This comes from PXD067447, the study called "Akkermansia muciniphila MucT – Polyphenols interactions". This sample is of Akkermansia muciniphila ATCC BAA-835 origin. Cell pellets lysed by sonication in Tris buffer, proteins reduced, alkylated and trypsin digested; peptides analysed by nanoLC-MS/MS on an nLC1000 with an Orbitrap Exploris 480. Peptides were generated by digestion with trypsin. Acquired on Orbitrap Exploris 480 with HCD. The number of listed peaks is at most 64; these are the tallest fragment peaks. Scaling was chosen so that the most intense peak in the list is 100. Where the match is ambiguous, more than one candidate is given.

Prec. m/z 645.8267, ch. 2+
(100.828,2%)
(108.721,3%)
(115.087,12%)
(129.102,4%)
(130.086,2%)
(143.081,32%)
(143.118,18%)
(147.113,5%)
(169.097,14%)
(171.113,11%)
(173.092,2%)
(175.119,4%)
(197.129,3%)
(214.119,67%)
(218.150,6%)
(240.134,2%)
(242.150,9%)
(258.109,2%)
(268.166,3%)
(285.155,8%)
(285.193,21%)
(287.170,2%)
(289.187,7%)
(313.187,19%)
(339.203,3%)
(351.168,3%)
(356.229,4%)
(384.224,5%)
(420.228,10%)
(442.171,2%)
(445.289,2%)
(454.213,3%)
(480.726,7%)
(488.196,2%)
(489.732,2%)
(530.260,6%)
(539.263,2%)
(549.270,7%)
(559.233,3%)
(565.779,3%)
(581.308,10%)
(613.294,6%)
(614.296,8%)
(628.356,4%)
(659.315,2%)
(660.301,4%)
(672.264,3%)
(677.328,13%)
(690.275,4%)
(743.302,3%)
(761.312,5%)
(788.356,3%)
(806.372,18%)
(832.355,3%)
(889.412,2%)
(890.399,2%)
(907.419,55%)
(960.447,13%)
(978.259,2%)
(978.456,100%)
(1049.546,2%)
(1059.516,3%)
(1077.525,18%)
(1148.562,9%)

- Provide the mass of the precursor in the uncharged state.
  The value is 1289.639 Da, the product of (m/z − 1.00728) and 2.

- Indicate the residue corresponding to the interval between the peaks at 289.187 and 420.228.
  The spacing comes out at 131.041. That corresponds to methionine (M), residue mass 131.040.

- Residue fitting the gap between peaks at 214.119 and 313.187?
  The gap amounts to 99.068; the matching residue is valine (V) at residue mass 99.068.

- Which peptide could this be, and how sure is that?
  AAAVATEQEMAAK - highly likely, 90%

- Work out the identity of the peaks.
  978.456  y9
214.119  b3
907.419  y8
143.081  b2
285.193  a4
313.187  b4
1077.525  y10
806.372  y7
143.118  int(AV-CO)
677.328  y6
960.447  y9-H2O
115.087  a2
171.113  int(AV)
420.228  y4
1148.562  y11
242.150  int(AAV)
549.270  y5
289.187  y3
480.726  y9-H2O 2+
530.260  y10-H2O 2+
218.150  y2
147.113  y1
384.224  b5
129.102  y1-H2O
356.229  a5
660.301  y6-NH3
565.779  y11-H2O 2+
454.213  y8 2+
788.356  y7-H2O
1059.516  y10-H2O
488.196  int(TEQE)
258.109  int(EQ)
489.732  y9 2+
659.315  y6-H2O
889.412  y8-H2O
173.092  int(AT)
890.399  y8-NH3
130.086  y1-NH3
539.263  y10 2+

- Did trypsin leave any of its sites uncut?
  No, none.

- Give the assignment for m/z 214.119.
  Peak at m/z 214.119, assigned b3: the first 3 residues (AAA), charge 1+.

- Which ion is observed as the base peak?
  The peak at m/z 978.456 is assigned to y9, which represents the last 9 residues (ATEQEMAAK), charge 1+.